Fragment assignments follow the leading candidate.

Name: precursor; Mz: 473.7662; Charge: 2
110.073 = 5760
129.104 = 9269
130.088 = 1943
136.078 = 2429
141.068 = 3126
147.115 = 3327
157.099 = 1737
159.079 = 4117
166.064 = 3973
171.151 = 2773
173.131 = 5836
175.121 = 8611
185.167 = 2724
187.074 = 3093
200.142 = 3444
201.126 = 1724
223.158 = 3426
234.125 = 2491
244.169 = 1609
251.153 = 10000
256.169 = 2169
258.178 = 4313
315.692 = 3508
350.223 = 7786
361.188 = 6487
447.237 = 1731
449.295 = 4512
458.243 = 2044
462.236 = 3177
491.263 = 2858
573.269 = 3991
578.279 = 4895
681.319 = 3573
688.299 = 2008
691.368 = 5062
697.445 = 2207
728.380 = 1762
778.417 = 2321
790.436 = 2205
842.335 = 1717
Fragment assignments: y1 (175.121); y4 (447.237); y5 (578.279); y6 (691.368); y7 (790.436); b2 (157.099); b3 (256.169); a2 (129.104)
Peptide call: GVVIMNASR (secure, 99%)
PTMs: none
Calculated monoisotopic mass: 945.5066 Da
Explained intensity: 24%
Neutral mass: 945.518 Da
Termini: one end was not made by the enzyme

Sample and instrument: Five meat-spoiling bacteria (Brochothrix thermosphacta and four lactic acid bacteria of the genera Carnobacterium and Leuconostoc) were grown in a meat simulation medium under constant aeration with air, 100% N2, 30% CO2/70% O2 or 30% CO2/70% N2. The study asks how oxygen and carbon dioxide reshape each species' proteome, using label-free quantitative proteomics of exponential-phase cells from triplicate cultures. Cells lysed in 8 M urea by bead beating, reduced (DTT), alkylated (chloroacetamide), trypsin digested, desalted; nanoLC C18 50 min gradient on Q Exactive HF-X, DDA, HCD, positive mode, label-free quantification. Experimental condition: material: bacterial cells; medium: meat simulation medium; time: exponential growth phase. Digestion protease: trypsin. Recorded with HCD fragmentation (instrument: Q Exactive HF-X).